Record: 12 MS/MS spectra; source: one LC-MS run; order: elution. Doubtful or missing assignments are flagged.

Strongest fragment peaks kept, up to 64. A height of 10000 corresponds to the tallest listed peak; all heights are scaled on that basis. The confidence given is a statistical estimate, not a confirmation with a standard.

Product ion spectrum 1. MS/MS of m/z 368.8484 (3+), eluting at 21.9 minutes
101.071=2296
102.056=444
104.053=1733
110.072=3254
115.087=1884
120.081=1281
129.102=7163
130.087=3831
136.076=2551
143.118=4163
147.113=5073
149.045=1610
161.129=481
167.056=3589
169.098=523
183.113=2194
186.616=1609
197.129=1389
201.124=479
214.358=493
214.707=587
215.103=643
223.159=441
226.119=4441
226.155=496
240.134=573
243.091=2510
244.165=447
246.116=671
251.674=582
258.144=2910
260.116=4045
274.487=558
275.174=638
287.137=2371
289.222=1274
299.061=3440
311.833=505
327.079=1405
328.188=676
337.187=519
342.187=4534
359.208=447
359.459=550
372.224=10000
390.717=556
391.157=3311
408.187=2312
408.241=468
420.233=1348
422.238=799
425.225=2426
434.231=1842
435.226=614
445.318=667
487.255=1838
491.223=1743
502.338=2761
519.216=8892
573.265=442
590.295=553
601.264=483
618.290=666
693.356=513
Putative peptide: CRMQVDPQK - confident
Modifications: none
Mass error: +1.6 ppm
Intensity explained: 48%
Organism: Mus musculus
Fragment assignments:
101.07  Imm-Q
104.05  Imm-M
129.10  y1-H2O+
130.09  y1-NH3+
147.11  y1+
186.62  y3++
243.09  b2-NH3+
258.14  y2-NH3+
260.12  b2+
275.17  y2+
372.22  y3+
391.16  b3+
487.26  y4+
491.22  a4+
519.22  b4+
601.26  b5-NH3+
618.29  b5+

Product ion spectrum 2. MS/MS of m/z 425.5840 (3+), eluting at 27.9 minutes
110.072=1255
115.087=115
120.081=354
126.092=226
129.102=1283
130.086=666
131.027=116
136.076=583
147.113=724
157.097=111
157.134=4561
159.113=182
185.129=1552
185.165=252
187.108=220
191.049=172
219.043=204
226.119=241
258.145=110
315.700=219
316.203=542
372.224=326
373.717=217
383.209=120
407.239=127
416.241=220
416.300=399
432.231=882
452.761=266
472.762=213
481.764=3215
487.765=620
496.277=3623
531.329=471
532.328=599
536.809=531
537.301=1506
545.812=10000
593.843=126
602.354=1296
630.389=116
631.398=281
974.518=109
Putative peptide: ALVSSVRQRMK - confident
Modifications: none
Mass error: +1.0 ppm
Intensity explained: 71%
Organism: Mus musculus
Fragment assignments:
129.10  y1-H2O+
130.09  y1-NH3+
147.11  y1+
157.13  a2+
159.11  internal VS-CO
185.13  b2+
187.11  internal VS
416.24  y3-H2O+
452.76  y7++
487.77  y8-NH3++
496.28  y8++
536.81  y9-H2O++
537.30  y9-NH3++
545.81  y9++
593.84  y10-NH3++
602.35  y10++
974.52  y8-NH3+

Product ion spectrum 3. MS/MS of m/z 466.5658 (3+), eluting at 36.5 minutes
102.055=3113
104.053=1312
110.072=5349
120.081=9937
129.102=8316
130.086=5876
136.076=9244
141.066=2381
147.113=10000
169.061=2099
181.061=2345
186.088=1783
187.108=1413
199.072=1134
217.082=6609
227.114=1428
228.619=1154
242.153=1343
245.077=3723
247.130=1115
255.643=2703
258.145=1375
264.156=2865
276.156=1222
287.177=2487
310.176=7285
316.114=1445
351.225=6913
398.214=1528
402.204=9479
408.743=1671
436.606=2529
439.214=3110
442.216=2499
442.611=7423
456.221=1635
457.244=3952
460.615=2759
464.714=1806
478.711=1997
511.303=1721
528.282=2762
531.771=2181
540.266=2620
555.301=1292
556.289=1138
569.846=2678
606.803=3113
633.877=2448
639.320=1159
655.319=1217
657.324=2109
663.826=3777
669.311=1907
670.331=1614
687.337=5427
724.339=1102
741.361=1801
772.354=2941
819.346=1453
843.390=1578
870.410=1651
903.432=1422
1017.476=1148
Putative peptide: ANNRVADEAFYK - confident
Modifications: none
Mass error: +1.5 ppm
Intensity explained: 45%
Organism: Mus musculus
Fragment assignments:
102.06  Imm-E
120.08  Imm-F
129.10  y1-H2O+
130.09  y1-NH3+
136.08  Imm-Y
147.11  y1+
169.06  b2-NH3+
186.09  b2+
228.62  b4++
310.18  y2+
316.11  internal ADE
457.24  y3+
528.28  y4+
555.30  b5+
606.80  y10++
639.32  y5-H2O+
655.32  y11-NH3++
657.32  y5+
663.83  y11++
724.34  b7-NH3+
741.36  b7+
772.35  y6+
843.39  y7+
870.41  b8+

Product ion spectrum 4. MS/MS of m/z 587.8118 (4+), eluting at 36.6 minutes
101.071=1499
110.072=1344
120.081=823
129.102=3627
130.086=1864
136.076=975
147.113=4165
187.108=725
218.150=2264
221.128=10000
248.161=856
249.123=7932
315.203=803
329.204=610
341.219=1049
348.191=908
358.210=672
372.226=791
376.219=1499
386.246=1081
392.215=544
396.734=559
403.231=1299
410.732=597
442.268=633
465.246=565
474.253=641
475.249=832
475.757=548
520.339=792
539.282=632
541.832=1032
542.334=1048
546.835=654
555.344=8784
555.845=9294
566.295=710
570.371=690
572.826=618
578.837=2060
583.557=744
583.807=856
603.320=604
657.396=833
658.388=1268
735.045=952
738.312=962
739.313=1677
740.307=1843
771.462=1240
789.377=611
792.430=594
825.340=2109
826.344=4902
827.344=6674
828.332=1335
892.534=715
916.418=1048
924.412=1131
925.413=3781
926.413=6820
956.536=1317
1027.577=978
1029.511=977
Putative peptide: LLRHHYEQQQEDLARNLGK - probable
Modifications: none
Mass error: +1.5 ppm
Intensity explained: 19%
Fragment assignments:
101.07  Imm-Q
110.07  Imm-H
129.10  y1-H2O+
130.09  y1-NH3+
136.08  Imm-Y
147.11  y1+
187.11  y2-NH3+
329.20  b5++
386.25  y7++
410.73  b6++
475.25  b7++
520.34  b4+
539.28  b8++
583.56  parent-NH3++++
583.81  parent-NH3++++ 13C
603.32  b9++
657.40  b5+
789.38  b12++
Further peaks fit a co-eluting peptide: TFVSGACDASSK, 2+, precursor 586.77. Ions: b2+ 249.12, b3+ 348.19, y4+ 392.22, y8+ 738.31, y9+ 825.34, y10+ 924.41

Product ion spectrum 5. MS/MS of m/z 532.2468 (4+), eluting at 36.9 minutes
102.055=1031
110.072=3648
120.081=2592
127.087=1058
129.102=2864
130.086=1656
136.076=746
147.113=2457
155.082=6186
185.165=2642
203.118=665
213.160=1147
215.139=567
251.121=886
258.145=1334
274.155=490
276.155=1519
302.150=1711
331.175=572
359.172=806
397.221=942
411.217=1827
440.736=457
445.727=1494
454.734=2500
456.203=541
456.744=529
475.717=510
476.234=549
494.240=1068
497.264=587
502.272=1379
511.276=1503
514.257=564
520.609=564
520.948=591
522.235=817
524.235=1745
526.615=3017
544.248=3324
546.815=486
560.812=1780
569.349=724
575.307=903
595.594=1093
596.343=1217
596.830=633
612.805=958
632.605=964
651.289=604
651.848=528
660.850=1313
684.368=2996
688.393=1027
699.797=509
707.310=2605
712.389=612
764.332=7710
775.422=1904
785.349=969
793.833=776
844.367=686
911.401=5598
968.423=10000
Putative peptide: VLEPTSTHESEHQSGAWCK - probable
Modifications: none
Mass error: +2.2 ppm
Intensity explained: 18%
Organism: Mus musculus
Fragment assignments:
102.06  Imm-E
110.07  Imm-H
129.10  y1-H2O+
130.09  y1-NH3+
147.11  y1+
185.17  a2+
213.16  b2+
595.59  y16+++
651.29  y6+
699.80  y12++
793.83  y14++
844.37  y15++

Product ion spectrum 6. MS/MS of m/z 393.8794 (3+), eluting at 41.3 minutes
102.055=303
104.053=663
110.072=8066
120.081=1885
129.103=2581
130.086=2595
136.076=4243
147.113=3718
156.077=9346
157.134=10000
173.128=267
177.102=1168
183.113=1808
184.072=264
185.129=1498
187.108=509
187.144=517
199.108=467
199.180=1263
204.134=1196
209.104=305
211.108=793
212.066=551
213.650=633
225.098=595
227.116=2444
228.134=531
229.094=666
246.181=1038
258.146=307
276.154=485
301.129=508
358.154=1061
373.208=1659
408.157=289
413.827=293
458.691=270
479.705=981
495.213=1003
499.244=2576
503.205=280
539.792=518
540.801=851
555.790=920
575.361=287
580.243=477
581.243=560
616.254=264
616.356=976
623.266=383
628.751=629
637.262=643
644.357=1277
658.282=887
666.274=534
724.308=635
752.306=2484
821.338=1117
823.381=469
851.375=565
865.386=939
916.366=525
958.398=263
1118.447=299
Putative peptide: TLRVCAYPEK - confident
Modifications: none
Mass error: +3.9 ppm
Intensity explained: 23%
Organism: Mus musculus
Fragment assignments:
102.06  Imm-E
129.10  y1-H2O+
130.09  y1-NH3+
136.08  Imm-Y
147.11  y1+
187.11  y3++
187.14  a2+
258.15  y2-H2O+
276.15  y2+
373.21  y3+
539.79  y9++
616.36  a6+
644.36  b6+

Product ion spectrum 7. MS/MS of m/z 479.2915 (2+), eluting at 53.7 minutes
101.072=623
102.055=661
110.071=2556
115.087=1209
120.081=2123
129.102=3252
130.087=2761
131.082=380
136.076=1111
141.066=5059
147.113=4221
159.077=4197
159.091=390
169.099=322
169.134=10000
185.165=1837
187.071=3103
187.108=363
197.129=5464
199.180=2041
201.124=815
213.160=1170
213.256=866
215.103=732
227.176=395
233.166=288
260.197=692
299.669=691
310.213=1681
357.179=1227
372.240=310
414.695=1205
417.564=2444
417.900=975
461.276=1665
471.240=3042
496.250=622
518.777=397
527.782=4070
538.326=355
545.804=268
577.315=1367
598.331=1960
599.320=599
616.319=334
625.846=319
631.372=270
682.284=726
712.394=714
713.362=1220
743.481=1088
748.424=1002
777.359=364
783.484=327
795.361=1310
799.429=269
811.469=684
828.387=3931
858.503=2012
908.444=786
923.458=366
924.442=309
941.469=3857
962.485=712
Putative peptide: VDLDRLVK - probable
Modifications: none
Mass error: +3.1 ppm
Intensity explained: 17%
Organism: Mus musculus
Fragment assignments:
129.10  y1-H2O+
130.09  y1-NH3+
147.11  y1+
187.11  a2+
215.10  b2+
372.24  y6++
599.32  b5+
712.39  b6+
743.48  y6+
811.47  b7+
858.50  y7+

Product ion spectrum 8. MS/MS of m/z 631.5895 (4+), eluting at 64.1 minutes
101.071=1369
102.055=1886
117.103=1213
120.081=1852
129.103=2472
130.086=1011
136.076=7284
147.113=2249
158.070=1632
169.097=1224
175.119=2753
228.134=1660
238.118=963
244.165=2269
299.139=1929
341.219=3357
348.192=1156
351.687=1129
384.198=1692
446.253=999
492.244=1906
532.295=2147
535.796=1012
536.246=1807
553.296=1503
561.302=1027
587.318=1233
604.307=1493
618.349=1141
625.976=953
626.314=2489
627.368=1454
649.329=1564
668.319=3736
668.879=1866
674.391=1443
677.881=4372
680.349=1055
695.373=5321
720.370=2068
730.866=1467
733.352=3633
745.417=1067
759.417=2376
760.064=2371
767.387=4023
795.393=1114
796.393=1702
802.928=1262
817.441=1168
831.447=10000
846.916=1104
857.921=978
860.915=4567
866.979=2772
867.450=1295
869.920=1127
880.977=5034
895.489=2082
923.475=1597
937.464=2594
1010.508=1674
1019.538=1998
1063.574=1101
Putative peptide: VQQQLQDEVRQANAQLLEERK - possible
Fragment assignments:
101.07  Imm-Q
102.06  Imm-E
129.10  y1-H2O+
130.09  y1-NH3+
147.11  y1+
228.13  b2+
561.30  y4+
604.31  b10-NH3++
674.39  y5+
796.39  b14-NH3++

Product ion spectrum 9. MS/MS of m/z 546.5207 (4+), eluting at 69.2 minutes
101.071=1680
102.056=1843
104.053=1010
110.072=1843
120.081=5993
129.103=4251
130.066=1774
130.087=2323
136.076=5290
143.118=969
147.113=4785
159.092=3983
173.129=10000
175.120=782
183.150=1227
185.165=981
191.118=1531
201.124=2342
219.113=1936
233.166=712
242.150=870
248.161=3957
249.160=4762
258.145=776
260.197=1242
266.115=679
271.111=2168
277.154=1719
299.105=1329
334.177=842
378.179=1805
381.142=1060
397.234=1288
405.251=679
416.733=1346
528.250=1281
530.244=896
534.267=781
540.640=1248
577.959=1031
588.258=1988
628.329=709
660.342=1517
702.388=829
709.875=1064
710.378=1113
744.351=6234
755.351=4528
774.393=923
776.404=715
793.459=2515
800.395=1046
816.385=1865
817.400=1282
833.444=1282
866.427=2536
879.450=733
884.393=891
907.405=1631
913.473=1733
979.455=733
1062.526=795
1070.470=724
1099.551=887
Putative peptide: TVNDELRATIWEPQHMDK - probable
Modifications: none
Mass error: +2.7 ppm
Intensity explained: 35%
Organism: Mus musculus
Fragment assignments:
101.07  Imm-Q
102.06  Imm-E
104.05  Imm-M
110.07  Imm-H
129.10  y1-H2O+
130.09  y1-NH3+
147.11  y1+
159.09  Imm-W
173.13  a2+
201.12  b2+
378.18  y6++
530.24  y4+
755.35  y6+
884.39  y7+
1070.47  y8+

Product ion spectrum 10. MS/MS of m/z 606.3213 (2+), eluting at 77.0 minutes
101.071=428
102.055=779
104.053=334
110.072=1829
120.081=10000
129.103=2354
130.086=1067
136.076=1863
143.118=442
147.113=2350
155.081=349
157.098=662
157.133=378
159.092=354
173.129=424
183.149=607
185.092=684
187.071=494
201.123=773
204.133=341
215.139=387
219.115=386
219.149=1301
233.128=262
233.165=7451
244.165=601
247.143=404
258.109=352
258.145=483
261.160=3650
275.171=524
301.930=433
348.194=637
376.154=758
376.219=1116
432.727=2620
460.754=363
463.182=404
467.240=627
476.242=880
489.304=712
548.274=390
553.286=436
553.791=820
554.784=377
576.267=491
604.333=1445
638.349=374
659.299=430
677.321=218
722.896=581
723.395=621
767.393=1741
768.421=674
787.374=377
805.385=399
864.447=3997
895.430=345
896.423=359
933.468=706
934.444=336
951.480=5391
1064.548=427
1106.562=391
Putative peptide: FLSPYDLTQK - confident
Modifications: none
Mass error: +3.8 ppm
Intensity explained: 75%
Organism: Mus musculus
Fragment assignments:
101.07  Imm-Q
120.08  Imm-F
129.10  y1-H2O+
130.09  y1-NH3+
136.08  Imm-Y
147.11  y1+
157.10  internal SP-CO
173.13  internal LS-CO
185.09  internal SP
201.12  internal LS
215.14  internal LT
233.17  a2+
258.15  y2-NH3+
261.16  b2+
275.17  y2+
348.19  b3+
376.15  internal PYD
376.22  y3+
432.73  y7++
463.18  internal SPYD
467.24  y8-H2O++
476.24  y8++
489.30  y4+
604.33  y5+
767.39  y6+
864.45  y7+
933.47  y8-H2O+
934.44  y8-NH3+
951.48  y8+

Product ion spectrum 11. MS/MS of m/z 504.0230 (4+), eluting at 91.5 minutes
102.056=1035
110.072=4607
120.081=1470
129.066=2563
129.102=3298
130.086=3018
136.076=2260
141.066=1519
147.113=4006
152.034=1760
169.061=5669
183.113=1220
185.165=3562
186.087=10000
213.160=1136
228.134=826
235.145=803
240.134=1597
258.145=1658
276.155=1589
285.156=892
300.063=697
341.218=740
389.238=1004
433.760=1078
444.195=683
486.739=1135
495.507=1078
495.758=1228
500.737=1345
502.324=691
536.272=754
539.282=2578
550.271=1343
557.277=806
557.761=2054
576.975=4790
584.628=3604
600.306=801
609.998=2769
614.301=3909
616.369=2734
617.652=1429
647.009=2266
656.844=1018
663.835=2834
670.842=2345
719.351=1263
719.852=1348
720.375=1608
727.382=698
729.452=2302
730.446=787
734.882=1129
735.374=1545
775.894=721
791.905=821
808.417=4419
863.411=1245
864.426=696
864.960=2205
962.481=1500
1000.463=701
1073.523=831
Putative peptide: GQVLFDRVCEHLNLLEK - confident
Modifications: none
Mass error: +5.7 ppm
Intensity explained: 56%
Organism: Mus musculus
Fragment assignments:
102.06  Imm-E
110.07  Imm-H
120.08  Imm-F
129.10  y1-H2O+
130.09  y1-NH3+
147.11  y1+
169.06  b2-NH3+
185.17  internal VL-CO
186.09  b2+
213.16  internal VL
228.13  internal QV
258.15  y2-H2O+
276.16  y2+
285.16  b3+
341.22  internal QVL
389.24  y3+
433.76  y7++
502.32  y4+
539.28  y13+++
576.98  y14+++
610.00  y15+++
616.37  y5+
729.45  y6+
734.88  y12++
808.42  y13++
864.96  y14++

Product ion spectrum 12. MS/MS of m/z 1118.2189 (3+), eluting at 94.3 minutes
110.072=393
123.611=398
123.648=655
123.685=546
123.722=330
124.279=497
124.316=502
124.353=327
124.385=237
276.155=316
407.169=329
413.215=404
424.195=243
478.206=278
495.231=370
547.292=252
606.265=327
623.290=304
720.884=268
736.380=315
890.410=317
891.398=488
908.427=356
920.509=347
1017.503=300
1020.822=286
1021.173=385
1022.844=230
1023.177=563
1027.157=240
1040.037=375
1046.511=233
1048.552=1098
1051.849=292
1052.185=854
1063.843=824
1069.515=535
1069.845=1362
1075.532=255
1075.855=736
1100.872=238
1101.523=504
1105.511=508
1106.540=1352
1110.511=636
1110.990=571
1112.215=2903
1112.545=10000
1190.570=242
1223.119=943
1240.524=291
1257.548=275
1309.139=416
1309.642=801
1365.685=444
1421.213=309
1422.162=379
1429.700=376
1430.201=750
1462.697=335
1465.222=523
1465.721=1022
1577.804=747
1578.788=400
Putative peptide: QASHAQLGDAYDQEIRELRATLEMVNHEK - probable
Modifications: none
Mass error: +2.5 ppm
Intensity explained: 65%
Organism: Mus musculus
Fragment assignments:
110.07  Imm-H
276.16  y2+
407.17  b4-NH3+
413.22  y3+
424.20  b4+
478.21  b5-NH3+
495.23  b5+
606.27  b6-NH3+
623.29  b6+
720.88  y12++
736.38  b7+
890.41  b9-H2O+
891.40  b9-NH3+
908.43  b9+
1022.84  y26+++
1023.18  y26+++ 13C
1040.04  y17-NH3++
1048.55  y17++
1051.85  y27+++
1052.19  y27+++ 13C
1075.53  y28+++
1112.22  parent-H2O+++
1112.55  parent-NH3+++
1223.12  y20++
1240.52  b12-NH3+
1257.55  b12+
1309.14  y22++
1309.64  y22++ 13C
1365.69  y23++
1421.21  y24-NH3++
1429.70  y24++
1430.20  y24++ 13C
1465.22  y25++
1465.72  y25++ 13C

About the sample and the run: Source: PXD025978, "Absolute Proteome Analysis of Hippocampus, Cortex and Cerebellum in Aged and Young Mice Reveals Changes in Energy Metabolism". Sample source (organism): Mus musculus. Sample conditions: strain: C57BL/10J; extract: SDS lysate, MED FASP LysC and trypsin digest. The proteins underwent trypsin digestion. Fragmentation: HCD; instrument: Q Exactive HF.